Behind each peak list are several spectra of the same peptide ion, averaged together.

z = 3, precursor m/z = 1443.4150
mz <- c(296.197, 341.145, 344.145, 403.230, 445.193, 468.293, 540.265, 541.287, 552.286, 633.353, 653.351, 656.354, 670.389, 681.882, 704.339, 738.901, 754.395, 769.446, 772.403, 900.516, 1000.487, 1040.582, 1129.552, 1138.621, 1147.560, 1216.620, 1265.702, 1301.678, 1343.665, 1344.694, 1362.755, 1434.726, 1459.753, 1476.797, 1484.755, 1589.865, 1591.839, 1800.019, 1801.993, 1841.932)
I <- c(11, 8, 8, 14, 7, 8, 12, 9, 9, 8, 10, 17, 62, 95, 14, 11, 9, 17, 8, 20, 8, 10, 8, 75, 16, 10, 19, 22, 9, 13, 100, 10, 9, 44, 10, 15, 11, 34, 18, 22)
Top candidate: LTVEDLTGGNFTITNGGVFGSLM(ox)STPIINPPQSAILGMHAIK [0.90]
Calculated monoisotopic mass: 4327.2232 Da; Matched intensity: 60%; Backbone bonds with an ion: 12 of 41; Protein match: Dihydrolipoyllysine-residue succinyltransferase component of 2-oxoglutarate dehydrogenase complex (sucB, P0AFG6); Residues the ladder does not order: L1-T7, G8-N10, T12-T25, P26-I27, P31-Q32, S33-I35, G37-M38, H39-K42
Interpreted peaks: {"296.197": "b3-H2O", "344.145": "VED internal", "445.193": "TVED internal", "468.293": "y4", "540.265": "b5-H2O", "633.353": "y12^2+", "653.351": "b6-H2O", "656.354": "y6", "681.882": "y13^2+", "738.901": "y14^2+", "754.395": "b7-H2O", "769.446": "y7", "772.403": "b7", "900.516": "y17^2+", "1000.487": "b10", "1040.582": "y10", "1129.552": "b11-H2O", "1147.560": "b11", "1265.702": "y12", "1362.755": "y13", "1476.797": "y14", "1589.865": "y15", "1800.019": "y17"}

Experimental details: Organism of origin: Escherichia coli. Method used for fragmentation: HCD.